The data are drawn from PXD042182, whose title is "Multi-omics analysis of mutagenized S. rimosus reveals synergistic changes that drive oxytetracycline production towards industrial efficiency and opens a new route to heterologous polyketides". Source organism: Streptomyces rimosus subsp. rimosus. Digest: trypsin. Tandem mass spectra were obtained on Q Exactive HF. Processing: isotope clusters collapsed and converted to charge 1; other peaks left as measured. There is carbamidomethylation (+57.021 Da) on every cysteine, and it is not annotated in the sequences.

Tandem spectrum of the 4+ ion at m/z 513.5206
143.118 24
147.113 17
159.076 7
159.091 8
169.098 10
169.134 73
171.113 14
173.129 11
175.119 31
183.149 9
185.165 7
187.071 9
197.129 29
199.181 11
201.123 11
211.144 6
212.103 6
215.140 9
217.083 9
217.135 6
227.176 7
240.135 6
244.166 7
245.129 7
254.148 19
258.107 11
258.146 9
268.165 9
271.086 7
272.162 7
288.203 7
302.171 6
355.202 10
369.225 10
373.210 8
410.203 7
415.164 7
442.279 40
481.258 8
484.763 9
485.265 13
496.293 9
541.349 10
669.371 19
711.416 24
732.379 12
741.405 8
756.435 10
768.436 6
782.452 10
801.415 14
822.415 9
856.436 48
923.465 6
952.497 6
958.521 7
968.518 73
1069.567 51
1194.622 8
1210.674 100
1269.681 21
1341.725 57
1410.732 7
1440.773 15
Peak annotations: 175.119 is y1, 369.225 is y3, 732.379 is y6, 1410.732 is y14, 1194.622 is y11-NH3, 822.415 is b9-H2O, 159.091 is W immonium
Candidate: QAAWALGAAHGTLAPHEPPR
Probability: 0.60
Not ruled out: n/a